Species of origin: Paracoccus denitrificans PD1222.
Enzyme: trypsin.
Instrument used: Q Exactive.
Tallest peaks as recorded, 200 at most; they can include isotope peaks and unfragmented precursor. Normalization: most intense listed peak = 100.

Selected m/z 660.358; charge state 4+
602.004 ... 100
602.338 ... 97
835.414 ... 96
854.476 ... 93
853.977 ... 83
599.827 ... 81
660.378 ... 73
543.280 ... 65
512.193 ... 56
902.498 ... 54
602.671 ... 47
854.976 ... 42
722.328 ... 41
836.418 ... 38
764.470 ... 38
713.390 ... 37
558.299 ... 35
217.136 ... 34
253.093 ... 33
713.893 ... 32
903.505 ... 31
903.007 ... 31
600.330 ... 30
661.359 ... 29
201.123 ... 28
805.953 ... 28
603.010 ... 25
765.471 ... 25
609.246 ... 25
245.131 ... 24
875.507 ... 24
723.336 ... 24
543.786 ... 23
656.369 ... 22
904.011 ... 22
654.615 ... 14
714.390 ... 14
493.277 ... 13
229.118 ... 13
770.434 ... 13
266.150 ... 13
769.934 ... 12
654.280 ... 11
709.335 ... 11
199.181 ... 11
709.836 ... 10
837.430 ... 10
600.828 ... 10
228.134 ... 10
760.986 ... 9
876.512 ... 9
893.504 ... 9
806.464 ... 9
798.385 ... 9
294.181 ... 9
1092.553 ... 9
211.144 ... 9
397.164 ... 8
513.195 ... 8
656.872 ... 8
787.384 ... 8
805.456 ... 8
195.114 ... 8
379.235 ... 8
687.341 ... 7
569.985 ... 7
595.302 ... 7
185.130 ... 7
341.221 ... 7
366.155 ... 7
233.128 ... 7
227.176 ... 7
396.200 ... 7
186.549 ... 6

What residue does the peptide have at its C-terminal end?
It is arginine (R).

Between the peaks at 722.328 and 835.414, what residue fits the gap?
The match is leucine or isoleucine (L/I): gap 113.086, residue mass 113.084.

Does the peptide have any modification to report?
No, there is none to report.

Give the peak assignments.
558.299 y6, 543.280 y11++, 599.827 y12++, 656.369 y13++, 713.390 y14++, 769.934 y15++, 805.456 y16++, 853.977 y17++, 902.498 y18++, 602.004 y18+++, 397.164 b3, 512.193 b4, 609.246 b5, 722.328 b6, 835.414 b7, 893.504 y18-H2O++, 185.130 int(AL), 195.114 int(PP), 199.181 int(IL-CO), 211.144 int(PI), 227.176 int(IL), 228.134 int(LN), 253.093 int(HD), 266.150 int(PPA), 341.221 int(LNL), 379.235 int(LPPA), 493.277 int(PPALN), 513.195 b4 isotope, 543.786 y11++ isotope, 600.330 y12++ isotope, 600.828 y12++ 2nd isotope, 602.338 y18+++ isotope, 602.671 y18+++ 2nd isotope, 603.010 y18+++ 3rd isotope, 656.872 y13++ isotope, 713.893 y14++ isotope, 714.390 y14++ 2nd isotope, 723.336 b6 isotope, 770.434 y15++ isotope, 836.418 b7 isotope, 854.476 y17++ isotope, 854.976 y17++ 2nd isotope, 903.007 y18++ isotope, 903.505 y18++ 2nd isotope, 904.011 y18++ 3rd isotope

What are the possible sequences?
MQHDPILPPALNLIGGAWRPAASGR (very high, 99%)